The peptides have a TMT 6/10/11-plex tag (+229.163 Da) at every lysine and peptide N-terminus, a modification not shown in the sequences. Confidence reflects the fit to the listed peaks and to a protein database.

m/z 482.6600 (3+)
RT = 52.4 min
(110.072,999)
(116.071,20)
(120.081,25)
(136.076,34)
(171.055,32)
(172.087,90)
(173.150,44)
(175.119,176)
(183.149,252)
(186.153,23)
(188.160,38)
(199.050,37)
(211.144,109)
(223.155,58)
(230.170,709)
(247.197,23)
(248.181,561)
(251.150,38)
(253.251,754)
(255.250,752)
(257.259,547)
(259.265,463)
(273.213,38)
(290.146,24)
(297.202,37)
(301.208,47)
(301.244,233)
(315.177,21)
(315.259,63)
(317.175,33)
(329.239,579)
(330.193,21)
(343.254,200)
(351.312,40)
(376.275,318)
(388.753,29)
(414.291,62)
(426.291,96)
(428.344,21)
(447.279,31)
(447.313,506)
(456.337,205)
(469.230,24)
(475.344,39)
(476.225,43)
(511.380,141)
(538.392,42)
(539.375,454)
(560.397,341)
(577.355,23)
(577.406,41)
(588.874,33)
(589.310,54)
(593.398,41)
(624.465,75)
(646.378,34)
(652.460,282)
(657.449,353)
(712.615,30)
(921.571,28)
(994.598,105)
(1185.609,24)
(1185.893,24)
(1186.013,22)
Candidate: VPILHPLAK (99%)
Cleavages seen: 8 of 8 | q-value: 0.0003 | From protein: Protein transport protein SEC23 (KIW84_030808, A0A9D4XQC0) | Position in protein: 466-474 | Species: Pisum sativum | Measured neutral mass: 1444.958 Da | Residues the ladder does not order: none
Assignments: imm H (110.072); PI-CO internal (183.149); PI internal (211.144); LH-CO internal (223.155); whole tag (230.170); LH internal (251.150); a1 (301.244); b1 (329.239); y1 (376.275); b2 (426.291); y2 (447.313); a3 (511.380); b3 (539.375); y3 (560.397); a4 (624.465); b4 (652.460); y4 (657.449)

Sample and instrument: Organism: Lathyrus oleraceus subsp. oleraceus. Experimental condition: material: seed protein isolate. Cleaved with trypsin. The data come from Q Exactive.